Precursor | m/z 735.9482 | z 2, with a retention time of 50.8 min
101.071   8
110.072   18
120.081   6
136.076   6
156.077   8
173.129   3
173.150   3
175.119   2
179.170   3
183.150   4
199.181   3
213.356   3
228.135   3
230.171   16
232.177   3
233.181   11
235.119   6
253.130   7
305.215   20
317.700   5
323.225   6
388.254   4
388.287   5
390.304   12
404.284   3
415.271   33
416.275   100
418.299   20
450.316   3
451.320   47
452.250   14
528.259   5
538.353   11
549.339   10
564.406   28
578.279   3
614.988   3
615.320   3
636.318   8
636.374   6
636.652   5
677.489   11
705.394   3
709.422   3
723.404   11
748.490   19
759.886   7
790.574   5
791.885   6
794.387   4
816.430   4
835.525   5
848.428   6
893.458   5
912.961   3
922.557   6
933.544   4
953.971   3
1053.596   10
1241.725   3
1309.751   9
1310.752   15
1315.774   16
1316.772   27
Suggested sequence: [TMTpro]-IMSSPLSK[TMTpro], 0.99
Modified residues: a TMTpro tag on the N-terminus and a TMTpro tag on K8
Mass error: +3.1 ppm
Matched intensity: 28%
Bond coverage: 6 of 7
Residues the ladder does not order: P5-L6
Assigned peaks:
ion	m/z
y1	451.320
y2	538.353
y4	748.490
y5	835.525
y6	922.557
y7	1053.596
b1	418.299
b2	549.339
b3	636.374
b4	723.404
b6	933.544
b4-H2O	705.394
a1	390.304
cleaved tag	305.215

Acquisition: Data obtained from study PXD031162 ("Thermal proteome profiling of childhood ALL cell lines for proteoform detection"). Biological source: Homo sapiens. Conditions of this sample: material: cells; health: childhood B cell precursor acute lymphoblastic leukemia; extract: soluble protein after heat treatment; fraction: 55. The enzyme used for digestion was trypsin. The peptide ions were fragmented by HCD; the mass spectrometer was Q Exactive HF.